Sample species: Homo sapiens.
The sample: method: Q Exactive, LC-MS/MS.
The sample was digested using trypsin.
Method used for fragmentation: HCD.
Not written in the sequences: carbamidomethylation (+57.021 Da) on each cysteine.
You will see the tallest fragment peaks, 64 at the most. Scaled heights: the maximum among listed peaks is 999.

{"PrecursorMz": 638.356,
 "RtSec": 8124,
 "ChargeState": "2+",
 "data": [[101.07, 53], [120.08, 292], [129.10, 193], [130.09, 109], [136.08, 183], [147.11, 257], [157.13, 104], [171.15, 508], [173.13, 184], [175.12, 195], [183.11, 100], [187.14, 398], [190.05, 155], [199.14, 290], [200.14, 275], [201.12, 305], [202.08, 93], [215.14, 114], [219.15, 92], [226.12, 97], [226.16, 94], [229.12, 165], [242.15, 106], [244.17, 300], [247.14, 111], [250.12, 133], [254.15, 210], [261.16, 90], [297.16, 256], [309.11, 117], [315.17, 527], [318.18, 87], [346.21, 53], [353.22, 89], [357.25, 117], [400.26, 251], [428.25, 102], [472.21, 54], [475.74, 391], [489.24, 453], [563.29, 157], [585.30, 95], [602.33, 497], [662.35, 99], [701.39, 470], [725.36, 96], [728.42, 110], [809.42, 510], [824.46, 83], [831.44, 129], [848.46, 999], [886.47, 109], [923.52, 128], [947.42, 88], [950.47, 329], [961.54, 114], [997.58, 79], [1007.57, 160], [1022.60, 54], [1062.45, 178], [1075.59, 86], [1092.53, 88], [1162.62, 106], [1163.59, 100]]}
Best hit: LSNIFVIGNGNK
Posterior probability: 50%
Other candidates: ISNIFVIGNGNK, 50%
I/L variants: identical fragment masses.
Measured neutral mass: 1274.697 Da
Peak assignments (best match): 147.11 [y1], 261.16 [y2], 318.18 [y3], 489.24 [y5], 602.33 [y6], 701.39 [y7], 848.46 [y8], 961.54 [y9], 1075.59 [y10], 1162.62 [y11], 201.12 [b2], 315.17 [b3], 428.25 [b4], 129.10 [y1-H2O], 130.09 [y1-NH3], 472.21 [y5-NH3], 585.30 [y6-NH3], 831.44 [y8-NH3], 183.11 [b2-H2O], 297.16 [b3-H2O], 173.13 [a2], 400.26 [a4], 202.08 [internal SN], 219.15 [internal FV-CO], 247.14 [internal FV], 120.08 [Imm-F]